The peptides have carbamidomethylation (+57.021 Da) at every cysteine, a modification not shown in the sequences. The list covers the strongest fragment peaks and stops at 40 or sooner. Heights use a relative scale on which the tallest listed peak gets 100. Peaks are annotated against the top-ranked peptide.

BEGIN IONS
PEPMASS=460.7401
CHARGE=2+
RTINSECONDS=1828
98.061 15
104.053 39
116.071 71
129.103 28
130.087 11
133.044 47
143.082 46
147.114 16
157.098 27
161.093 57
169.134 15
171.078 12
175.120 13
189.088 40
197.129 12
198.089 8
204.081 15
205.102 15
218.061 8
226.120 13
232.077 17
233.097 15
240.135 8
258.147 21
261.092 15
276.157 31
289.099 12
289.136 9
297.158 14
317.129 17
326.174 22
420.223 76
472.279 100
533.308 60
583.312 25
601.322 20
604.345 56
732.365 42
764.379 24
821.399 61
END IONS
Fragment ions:
175.120 → y1
420.223 → y4
533.308 → y5
604.345 → y6
764.379 → y7
821.399 → y8
157.098 → b2
317.129 → b3
129.103 → a2
289.136 → a3
289.099 → GCA internal
133.044 → imm(C(cam))
Interpretation: VGCAIGTSR 90%
Modified residues: only the fixed ones; Monoisotopic mass: 919.4546 Da; Intensity explained: 37%; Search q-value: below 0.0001; Organism: Bombyx mori; Residues whose order the peaks leave open: G6-S8

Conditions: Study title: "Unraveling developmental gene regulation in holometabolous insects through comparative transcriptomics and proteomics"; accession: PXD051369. The sample was sourced from Bombyx mori. Recorded for this sample: material: whole animal; time: egg, freshly laid (white); stage: egg. Proteins were proteolysed with trypsin. Instrument: Orbitrap Exploris 480; fragmentation: HCD.